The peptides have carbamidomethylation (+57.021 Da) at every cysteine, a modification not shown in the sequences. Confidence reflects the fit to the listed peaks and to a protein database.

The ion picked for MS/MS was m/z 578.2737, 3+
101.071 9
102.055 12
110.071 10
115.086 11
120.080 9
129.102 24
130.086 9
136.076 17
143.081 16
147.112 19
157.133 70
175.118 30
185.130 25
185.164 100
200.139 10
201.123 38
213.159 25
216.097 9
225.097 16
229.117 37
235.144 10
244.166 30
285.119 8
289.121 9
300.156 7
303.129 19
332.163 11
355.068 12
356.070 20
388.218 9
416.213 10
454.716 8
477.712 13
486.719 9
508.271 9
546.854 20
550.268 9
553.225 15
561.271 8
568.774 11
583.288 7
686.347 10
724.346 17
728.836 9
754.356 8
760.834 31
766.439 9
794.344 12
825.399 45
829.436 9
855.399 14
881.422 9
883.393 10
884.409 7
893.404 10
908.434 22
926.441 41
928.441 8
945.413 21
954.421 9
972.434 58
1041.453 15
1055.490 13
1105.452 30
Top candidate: VISTNICGSDQHM(+15.99)VR
Est. probability: 0.90
Modifications: oxidation on M13; Theoretical neutral mass: 1731.8032 Da; Precursor error: -2.3 ppm; Bonds covered: 5 of 14; Observed mass: 1731.799 Da; Order taken from the database: V1-I2, S3-I6, G8-D10, Q11-V14
Interpreted peaks:
a2	185.164
y13++	760.834
y9	1105.452
y1	175.118
b2	213.159
y8	945.413
internal STN	303.129
y9++	553.225
y9-CH4SO	1041.453
internal ISTN	416.213
immonium H	110.071
y5	686.347
y13-CH4SO++	728.836
immonium Q	101.071
y8-CH4SO	881.422
internal STN-H2O	285.119
Apparently also in the isolation window: AIM(+15.99)TTDTYPK [z=2] - y1 147.112, b2 185.130, y2 244.166, b3 332.163, y6 724.346, y7 825.399, y8 972.434

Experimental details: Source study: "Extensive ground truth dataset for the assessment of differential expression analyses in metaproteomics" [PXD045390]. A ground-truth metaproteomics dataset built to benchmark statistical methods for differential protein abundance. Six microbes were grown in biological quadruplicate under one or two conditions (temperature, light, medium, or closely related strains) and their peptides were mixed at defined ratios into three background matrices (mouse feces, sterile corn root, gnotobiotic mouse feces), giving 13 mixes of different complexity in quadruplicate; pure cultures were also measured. The enzyme used for digestion was trypsin. The fragmentation method was HCD, and the measurements were made on Orbitrap Exploris 480.